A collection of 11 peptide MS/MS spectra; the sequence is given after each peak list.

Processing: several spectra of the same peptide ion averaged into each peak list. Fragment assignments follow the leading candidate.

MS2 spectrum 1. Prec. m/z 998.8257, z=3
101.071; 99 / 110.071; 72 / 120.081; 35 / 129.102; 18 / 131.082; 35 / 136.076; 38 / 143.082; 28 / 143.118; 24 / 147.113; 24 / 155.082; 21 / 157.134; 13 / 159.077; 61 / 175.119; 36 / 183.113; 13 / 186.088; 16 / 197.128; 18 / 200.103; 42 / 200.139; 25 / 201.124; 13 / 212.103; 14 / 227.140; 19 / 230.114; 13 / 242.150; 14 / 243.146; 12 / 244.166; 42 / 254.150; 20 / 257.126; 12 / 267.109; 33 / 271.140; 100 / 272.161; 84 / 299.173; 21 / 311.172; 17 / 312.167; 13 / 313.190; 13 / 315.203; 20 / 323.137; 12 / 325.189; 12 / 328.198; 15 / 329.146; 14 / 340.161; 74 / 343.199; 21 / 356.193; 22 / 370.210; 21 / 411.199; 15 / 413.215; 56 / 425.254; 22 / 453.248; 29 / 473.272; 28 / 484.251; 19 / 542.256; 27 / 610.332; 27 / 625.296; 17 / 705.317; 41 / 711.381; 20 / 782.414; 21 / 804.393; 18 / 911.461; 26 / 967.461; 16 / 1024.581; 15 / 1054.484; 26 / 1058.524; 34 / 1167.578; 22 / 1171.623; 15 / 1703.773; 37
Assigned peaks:
* 101.071 = imm(Q)
* 110.071 = imm(H)
* 120.081 = imm(F)
* 129.102 = y1-18
* 143.082 = b2
* 147.113 = y1
* 212.103 = int. GTA-18
* 227.140 = y2-17
* 230.114 = int. GTA
* 242.150 = int. GIA
* 243.146 = a3
* 244.166 = y2
* 271.140 = b3
* 299.173 = int. AQV
* 315.203 = y3
* 356.193 = y7^2
* 370.210 = b4
* 473.272 = y5
* 484.251 = b6
* 610.332 = y6
* 711.381 = y7
* 782.414 = y8
* 911.461 = y9
* 1058.524 = y10
* 1171.623 = y11
* 1703.773 = y16
Top hit: AAQVGGIGIAPGAN[Deamidated]IGDEC[Carbamidomethyl]ALFEATHGTAPK, confident
Protein's organism: Escherichia coli | Residues the ladder does not order: I7-I15, G16-A20, G27-T28

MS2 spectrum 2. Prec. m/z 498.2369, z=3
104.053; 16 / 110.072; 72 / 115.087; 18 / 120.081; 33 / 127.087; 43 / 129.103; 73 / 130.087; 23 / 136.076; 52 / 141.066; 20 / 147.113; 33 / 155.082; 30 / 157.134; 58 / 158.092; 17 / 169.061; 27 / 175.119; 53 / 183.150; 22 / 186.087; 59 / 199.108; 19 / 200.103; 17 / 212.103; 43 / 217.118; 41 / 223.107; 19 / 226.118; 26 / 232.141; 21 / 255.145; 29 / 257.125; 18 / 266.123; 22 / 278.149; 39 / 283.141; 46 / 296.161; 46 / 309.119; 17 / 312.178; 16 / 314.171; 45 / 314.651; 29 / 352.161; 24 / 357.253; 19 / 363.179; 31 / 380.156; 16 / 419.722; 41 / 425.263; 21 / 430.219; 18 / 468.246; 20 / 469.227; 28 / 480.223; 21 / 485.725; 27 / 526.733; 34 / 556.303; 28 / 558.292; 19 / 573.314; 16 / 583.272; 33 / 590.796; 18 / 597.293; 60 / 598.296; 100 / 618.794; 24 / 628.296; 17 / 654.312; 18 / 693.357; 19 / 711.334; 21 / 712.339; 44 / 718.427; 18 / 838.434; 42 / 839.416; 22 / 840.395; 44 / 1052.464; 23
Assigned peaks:
* 104.053 = imm(M)
* 110.072 = imm(H)
* 158.092 = a2
* 169.061 = b2-17
* 175.119 = y1
* 186.087 = b2
* 257.125 = b3
* 312.178 = y2
* 425.263 = y3
* 526.733 = y8^2
* 556.303 = y4
* 583.272 = y9^2
* 618.794 = y10^2
* 654.312 = y11^2
* 693.357 = y5
* 711.334 = y12^2
* 1052.464 = y8
Top hit: ANAAIDDEHMLHR, confident
Residues the ladder does not order: D6-E8

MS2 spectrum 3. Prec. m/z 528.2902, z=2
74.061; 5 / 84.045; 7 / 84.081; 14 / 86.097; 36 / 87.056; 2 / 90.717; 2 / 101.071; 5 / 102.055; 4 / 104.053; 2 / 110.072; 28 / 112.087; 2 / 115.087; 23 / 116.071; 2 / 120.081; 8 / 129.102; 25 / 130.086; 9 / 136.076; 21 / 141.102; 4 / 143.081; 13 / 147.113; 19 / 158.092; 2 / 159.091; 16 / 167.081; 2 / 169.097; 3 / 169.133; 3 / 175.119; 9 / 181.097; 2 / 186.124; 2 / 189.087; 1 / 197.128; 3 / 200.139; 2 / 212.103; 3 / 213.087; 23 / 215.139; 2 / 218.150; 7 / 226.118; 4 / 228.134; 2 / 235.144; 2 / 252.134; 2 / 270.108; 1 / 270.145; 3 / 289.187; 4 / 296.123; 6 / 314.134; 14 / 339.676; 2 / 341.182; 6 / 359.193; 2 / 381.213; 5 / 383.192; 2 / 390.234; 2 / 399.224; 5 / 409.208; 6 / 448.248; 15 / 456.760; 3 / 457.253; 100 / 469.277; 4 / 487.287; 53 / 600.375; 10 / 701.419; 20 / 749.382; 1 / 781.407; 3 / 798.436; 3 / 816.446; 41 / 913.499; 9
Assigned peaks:
* 74.061 = imm(T)
* 84.081 = imm(K-17)
* 86.097 = imm(L/I)
* 115.087 = a2
* 129.102 = y1-18
* 130.086 = y1-17
* 141.102 = int. AP-28
* 143.081 = b2
* 147.113 = y1
* 169.097 = int. AP
* 197.128 = int. TI-18
* 200.139 = y2-18
* 213.087 = int. PN[Deamidated]
* 215.139 = int. TI
* 218.150 = y2
* 235.144 = y5-18^2
* 252.134 = int. PTA-18
* 270.145 = int. PTA
* 289.187 = y3
* 296.123 = int. PN[Deamidated]T-18
* 314.134 = int. PN[Deamidated]T
* 341.182 = int. PTAA
* 390.234 = y4
* 448.248 = y9-18^2
* 457.253 = y9^2
* 469.277 = y5-18
* 487.287 = y5
* 600.375 = y6
* 701.419 = y7
* 749.382 = b8-18
* 798.436 = y8-18
* 816.446 = y8
* 913.499 = y9
Top hit: AAPN[Deamidated]TIPTAAK, confident
Protein's organism: Escherichia coli | Residues the ladder does not order: none

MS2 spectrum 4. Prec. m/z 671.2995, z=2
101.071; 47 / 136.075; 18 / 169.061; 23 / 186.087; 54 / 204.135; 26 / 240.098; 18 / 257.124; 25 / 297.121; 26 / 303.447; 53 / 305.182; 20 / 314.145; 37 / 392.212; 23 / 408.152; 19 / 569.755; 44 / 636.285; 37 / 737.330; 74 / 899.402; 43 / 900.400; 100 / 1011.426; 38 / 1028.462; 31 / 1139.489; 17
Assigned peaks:
* 101.071 = imm(Q)
* 136.075 = imm(Y)
* 169.061 = b2-17
* 186.087 = b2
* 204.135 = y2
* 257.124 = int. QQ
* 297.121 = b3-17
* 305.182 = y3
* 314.145 = b3
* 392.212 = y4
* 569.755 = y10-18^2
* 636.285 = y6
* 737.330 = y7
* 900.400 = y8
* 1011.426 = y9-17
* 1028.462 = y9
* 1139.489 = y10-17
Top hit: ANQQYTEN[Deamidated]STGK, confident
Protein's organism: Escherichia coli | Residues the ladder does not order: A1-N2, E7-N8, G11-K12

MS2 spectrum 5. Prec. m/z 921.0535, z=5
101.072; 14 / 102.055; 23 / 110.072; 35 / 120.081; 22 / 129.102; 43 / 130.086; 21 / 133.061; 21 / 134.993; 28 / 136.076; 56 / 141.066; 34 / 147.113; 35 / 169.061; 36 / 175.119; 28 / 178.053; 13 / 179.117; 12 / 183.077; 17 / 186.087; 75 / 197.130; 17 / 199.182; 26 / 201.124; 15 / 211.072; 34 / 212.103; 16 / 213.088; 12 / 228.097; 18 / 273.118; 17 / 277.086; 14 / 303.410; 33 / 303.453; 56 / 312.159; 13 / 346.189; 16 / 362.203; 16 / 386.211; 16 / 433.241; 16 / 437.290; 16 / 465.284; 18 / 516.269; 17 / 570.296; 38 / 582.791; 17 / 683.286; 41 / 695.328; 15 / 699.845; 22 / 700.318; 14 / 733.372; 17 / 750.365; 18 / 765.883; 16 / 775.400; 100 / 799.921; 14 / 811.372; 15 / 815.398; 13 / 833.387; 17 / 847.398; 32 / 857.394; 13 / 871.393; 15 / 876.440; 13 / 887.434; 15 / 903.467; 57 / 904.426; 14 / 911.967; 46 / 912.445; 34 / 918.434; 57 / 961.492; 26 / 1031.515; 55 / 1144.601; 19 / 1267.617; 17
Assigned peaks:
* 101.072 = imm(Q)
* 102.055 = imm(E)
* 110.072 = imm(H)
* 129.102 = y1-18
* 130.086 = y1-17
* 136.076 = imm(Y)
* 147.113 = y1
* 169.061 = b2-17
* 186.087 = b2
* 201.124 = int. LS
* 273.118 = b3
* 277.086 = int. M[Oxidation]E
* 362.203 = y3
* 433.241 = y4
* 516.269 = y9^2
* 570.296 = y5
* 733.372 = y6
* 847.398 = y7
* 918.434 = y8
* 1031.515 = y9
* 1144.601 = y10
* 1267.617 = y22^2
Top hit: ANSSTTTAAEPLKM[Oxidation]SYVEGLLSSNQKDVLM[Oxidation]EEIIANYHANTK, probable
Residues the ladder does not order: A1-N2, S4-L20, L21-E32, N40-T41

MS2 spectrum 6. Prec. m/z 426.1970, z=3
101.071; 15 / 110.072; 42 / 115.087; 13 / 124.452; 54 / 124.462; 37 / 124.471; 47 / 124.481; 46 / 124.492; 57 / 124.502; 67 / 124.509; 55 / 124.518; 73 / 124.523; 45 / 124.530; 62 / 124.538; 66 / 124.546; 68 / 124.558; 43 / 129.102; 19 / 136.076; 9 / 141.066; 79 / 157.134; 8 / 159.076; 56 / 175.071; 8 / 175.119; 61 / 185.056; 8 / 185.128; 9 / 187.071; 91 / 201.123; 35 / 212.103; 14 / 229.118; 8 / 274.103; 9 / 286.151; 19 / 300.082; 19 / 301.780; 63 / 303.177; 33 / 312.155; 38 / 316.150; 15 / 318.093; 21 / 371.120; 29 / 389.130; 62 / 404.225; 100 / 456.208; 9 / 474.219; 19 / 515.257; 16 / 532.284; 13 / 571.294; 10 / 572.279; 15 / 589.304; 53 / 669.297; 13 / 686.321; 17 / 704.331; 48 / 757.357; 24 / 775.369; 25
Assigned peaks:
* 101.071 = imm(Q)
* 159.076 = a2
* 175.119 = y1
* 187.071 = b2
* 274.103 = b3
* 286.151 = y2-17
* 300.082 = int. DSD-18
* 303.177 = y2
* 316.150 = int. SDI
* 318.093 = int. DSD
* 371.120 = b4-18
* 389.130 = b4
* 404.225 = y3
* 515.257 = y4-17
* 532.284 = y4
* 571.294 = y5-18
* 572.279 = y5-17
* 589.304 = y5
* 686.321 = y6-18
* 704.331 = y6
* 757.357 = y7-18
* 775.369 = y7
Top hit: ADSDIADGQTQR, confident
Protein's organism: Escherichia coli | Residues the ladder does not order: A1-D2

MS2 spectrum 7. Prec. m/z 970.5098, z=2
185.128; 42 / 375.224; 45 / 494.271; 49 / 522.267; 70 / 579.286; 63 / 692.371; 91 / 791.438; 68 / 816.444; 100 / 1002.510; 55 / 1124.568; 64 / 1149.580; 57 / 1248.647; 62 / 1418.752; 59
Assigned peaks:
* 185.128 = b2
* 375.224 = y3
* 494.271 = a5
* 522.267 = b5
* 579.286 = b6
* 692.371 = b7
* 791.438 = b8
* 816.444 = y7
* 1002.510 = y9
* 1124.568 = b11
* 1149.580 = y10
* 1248.647 = y11
* 1418.752 = y13
Top hit: ALAEHGIVFGEPKTDIDK, probable
Protein's organism: Escherichia coli | Residues the ladder does not order: A1-L2, A3-H5, G10-E11, P12-D15, I16-K18

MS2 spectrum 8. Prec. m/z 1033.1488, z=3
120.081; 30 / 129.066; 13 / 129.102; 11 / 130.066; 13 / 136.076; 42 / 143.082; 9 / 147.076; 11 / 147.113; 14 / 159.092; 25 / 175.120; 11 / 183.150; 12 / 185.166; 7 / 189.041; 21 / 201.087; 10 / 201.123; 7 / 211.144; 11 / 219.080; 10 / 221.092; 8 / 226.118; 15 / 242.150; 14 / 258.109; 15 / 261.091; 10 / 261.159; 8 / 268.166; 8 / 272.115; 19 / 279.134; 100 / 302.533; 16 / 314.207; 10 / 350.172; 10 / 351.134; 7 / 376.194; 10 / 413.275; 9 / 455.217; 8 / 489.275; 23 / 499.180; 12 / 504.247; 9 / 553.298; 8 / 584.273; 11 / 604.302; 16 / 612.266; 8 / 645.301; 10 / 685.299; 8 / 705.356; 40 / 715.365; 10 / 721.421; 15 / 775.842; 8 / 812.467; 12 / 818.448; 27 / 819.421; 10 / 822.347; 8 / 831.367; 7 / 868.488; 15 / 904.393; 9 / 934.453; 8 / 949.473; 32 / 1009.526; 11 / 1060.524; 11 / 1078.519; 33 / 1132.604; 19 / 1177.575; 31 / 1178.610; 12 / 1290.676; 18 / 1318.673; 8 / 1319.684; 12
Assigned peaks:
* 120.081 = imm(F)
* 129.066 = b2
* 136.076 = imm(Y)
* 175.120 = y1
* 376.194 = y3
* 489.275 = y4
* 604.302 = y5
* 685.299 = b15^2
* 705.356 = y6
* 818.448 = y7
* 822.347 = b17-17^2
* 904.393 = b18^2
* 949.473 = y8
* 1060.524 = y9-18
* 1078.519 = y9
* 1177.575 = y10
* 1290.676 = y11
Top hit: AGSNPAAFHAEDGSGYQFLVEMLTDLNSR, probable
Residues the ladder does not order: A1-G2, S3-G15, Y16-F18, N27-S28

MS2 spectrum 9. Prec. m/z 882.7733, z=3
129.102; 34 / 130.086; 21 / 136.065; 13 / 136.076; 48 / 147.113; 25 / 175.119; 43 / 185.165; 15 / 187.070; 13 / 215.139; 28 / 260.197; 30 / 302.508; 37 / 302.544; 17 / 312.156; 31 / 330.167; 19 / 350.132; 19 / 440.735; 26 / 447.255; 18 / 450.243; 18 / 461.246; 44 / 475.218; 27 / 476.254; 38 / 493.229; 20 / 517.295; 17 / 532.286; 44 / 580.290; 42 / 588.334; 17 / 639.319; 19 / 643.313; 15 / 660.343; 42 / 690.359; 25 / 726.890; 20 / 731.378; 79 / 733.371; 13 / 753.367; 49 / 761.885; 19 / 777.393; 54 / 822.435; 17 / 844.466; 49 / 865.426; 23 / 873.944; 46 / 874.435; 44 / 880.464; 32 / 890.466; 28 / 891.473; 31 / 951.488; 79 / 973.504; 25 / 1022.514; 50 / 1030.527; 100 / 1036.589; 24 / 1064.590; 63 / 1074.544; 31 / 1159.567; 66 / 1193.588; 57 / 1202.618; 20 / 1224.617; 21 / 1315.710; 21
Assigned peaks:
* 136.076 = imm(Y)
* 175.119 = y1
* 187.070 = int. GE
* 350.132 = int. YGE
* 440.735 = b8^2
* 461.246 = y4
* 476.254 = b9^2
* 532.286 = y5
* 639.319 = b6
* 643.313 = y6-17
* 660.343 = y6
* 731.378 = y7
* 844.466 = y8
* 880.464 = b8
* 973.504 = y9
* 1030.527 = y10
* 1036.589 = a10
* 1064.590 = b10
* 1193.588 = y11
* 1224.617 = b11
Top hit: AANRPELQALC[Carbamidomethyl]TQYGELAQAGTQR, confident
Protein's organism: Escherichia coli | Residues the ladder does not order: A1-E6, L7-Q8, T12-Q13, G21-Q23

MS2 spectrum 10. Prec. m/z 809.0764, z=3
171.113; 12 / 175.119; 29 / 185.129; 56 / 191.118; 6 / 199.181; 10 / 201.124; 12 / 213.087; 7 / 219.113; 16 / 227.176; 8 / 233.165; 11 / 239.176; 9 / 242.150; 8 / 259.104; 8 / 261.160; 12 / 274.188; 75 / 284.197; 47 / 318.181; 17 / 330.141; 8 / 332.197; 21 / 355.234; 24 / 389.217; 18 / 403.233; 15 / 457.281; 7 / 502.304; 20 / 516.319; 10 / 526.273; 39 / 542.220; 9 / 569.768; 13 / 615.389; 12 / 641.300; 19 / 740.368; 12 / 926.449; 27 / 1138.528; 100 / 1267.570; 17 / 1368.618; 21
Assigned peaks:
* 171.113 = int. VA
* 175.119 = y1
* 185.129 = b2
* 191.118 = int. AF-28
* 199.181 = int. LL-28
* 201.124 = int. LS
* 213.087 = int. PD
* 219.113 = int. AF
* 227.176 = int. LL
* 233.165 = int. FL-28
* 259.104 = int. SGN
* 261.160 = int. FL
* 274.188 = y2
* 284.197 = b3
* 318.181 = int. VAF
* 330.141 = int. SGNA
* 332.197 = int. AFL
* 355.234 = b4
* 389.217 = y3
* 502.304 = b5
* 526.273 = y4
* 569.768 = y9^2
* 615.389 = b6
* 641.300 = y5
* 740.368 = y6
* 926.449 = y7
* 1138.528 = y9
* 1267.570 = y10
* 1368.618 = y11
Top hit: AIVAFLLSGNATEPDWVDHDVR, confident
Protein's organism: Escherichia coli | Residues the ladder does not order: A1-I2, L7-A11, P14-D15

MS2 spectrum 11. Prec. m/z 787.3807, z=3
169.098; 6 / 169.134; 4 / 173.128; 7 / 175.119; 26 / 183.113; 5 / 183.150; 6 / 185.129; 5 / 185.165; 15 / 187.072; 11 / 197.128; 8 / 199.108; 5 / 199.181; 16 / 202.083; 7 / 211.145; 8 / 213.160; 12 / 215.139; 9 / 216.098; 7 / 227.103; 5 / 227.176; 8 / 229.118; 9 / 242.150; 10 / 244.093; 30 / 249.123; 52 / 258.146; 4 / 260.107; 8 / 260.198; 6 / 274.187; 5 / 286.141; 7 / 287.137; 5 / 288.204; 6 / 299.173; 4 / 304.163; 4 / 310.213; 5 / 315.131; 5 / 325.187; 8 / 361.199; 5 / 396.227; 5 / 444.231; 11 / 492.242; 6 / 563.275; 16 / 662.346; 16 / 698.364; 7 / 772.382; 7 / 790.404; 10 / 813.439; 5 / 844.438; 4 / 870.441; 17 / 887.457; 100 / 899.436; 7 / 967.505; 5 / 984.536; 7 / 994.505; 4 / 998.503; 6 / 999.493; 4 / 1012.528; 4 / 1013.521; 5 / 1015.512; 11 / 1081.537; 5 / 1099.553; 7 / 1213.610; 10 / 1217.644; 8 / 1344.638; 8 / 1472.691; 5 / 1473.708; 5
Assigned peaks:
* 175.119 = y1
* 202.083 = int. NS
* 242.150 = b3
* 260.107 = int. MQ
* 299.173 = b4
* 325.187 = int. PQV
* 361.199 = y2
* 396.227 = int. PQVA
* 444.231 = y7^2
* 492.242 = y3
* 563.275 = y4
* 662.346 = y5
* 698.364 = b7
* 790.404 = y6
* 870.441 = y7-17
* 887.457 = y7
* 899.436 = b9
* 984.536 = a10
* 994.505 = b10-18
* 998.503 = y8-17
* 999.493 = y8-17 isotope
* 1012.528 = b10
* 1013.521 = b10 isotope
* 1015.512 = y8
* 1081.537 = b11-18
* 1099.553 = b11
Top hit: AGLGYVHNSLSN[Deamidated]MQPQVAMWR, confident
Protein's organism: Escherichia coli | Residues the ladder does not order: A1-L3, Y5-H7, N8-S9, N12-M13

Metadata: Taxon: Escherichia coli. Fragmented using HCD.